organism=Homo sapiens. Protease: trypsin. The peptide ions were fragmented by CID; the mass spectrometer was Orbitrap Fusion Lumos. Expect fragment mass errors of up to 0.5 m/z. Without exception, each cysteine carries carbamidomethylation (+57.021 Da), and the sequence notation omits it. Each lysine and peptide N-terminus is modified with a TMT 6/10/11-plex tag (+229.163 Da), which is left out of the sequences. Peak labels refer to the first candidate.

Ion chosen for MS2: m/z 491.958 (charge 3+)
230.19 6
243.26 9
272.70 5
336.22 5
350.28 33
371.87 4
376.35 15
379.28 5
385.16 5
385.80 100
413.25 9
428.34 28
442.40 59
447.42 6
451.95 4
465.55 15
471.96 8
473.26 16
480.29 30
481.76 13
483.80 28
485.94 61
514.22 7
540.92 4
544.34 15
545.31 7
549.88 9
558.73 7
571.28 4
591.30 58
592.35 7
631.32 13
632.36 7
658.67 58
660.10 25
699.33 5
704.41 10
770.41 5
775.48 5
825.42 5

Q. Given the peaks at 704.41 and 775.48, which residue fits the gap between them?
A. That is a gap of 71.07, so it matches alanine (A) (residue mass 71.04).

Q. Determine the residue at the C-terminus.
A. Residue: lysine (K).

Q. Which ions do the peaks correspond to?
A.
376.35: y1
591.30: y3
704.41: y4
775.48: y5
514.22: b2
571.28: b3
699.33: b4
350.28: b4²⁺
770.41: b5
385.80: b5²⁺
442.40: b6²⁺
473.26: y2-NH3
483.80: b7-H2O²⁺
485.94: precursor-H2O³⁺
592.35: y3+i

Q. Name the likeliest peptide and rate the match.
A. FHGQALTNK
Confidence: 99%

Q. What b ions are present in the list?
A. b2, b3, b4, b5 and b6.